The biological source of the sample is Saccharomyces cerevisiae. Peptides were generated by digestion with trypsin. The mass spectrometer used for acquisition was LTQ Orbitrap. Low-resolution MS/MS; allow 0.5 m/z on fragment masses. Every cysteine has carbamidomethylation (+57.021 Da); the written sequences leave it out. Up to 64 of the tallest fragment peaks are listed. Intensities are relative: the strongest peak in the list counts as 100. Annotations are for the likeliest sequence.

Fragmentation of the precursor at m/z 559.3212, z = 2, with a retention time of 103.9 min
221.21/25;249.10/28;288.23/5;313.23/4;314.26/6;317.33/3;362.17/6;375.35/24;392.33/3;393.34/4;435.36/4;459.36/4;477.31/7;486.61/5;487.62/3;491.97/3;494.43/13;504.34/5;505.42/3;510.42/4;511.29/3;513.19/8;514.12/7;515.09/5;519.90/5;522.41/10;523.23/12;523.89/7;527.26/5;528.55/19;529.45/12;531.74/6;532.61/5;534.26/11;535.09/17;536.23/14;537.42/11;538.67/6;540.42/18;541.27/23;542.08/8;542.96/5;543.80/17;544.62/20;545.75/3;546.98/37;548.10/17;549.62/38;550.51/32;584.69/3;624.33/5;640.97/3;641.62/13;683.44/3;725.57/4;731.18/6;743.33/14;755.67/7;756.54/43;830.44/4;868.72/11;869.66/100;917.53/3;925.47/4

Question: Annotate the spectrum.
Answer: {"494.43": "y4", "641.62": "y5", "756.54": "y6", "869.66": "y7", "249.10": "b2", "362.17": "b3", "459.36": "b4-H2O", "221.21": "a2"}

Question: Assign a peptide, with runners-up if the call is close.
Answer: TFIDFLSIR[+6.0201]
Probability correct: 0.95
Not ruled out: n/a

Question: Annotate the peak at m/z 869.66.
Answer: Peak m/z 869.66 -> y7: the last 7 residues (IDFLSIR), charge 1+.

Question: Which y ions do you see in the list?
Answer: y4, y5, y6 and y7.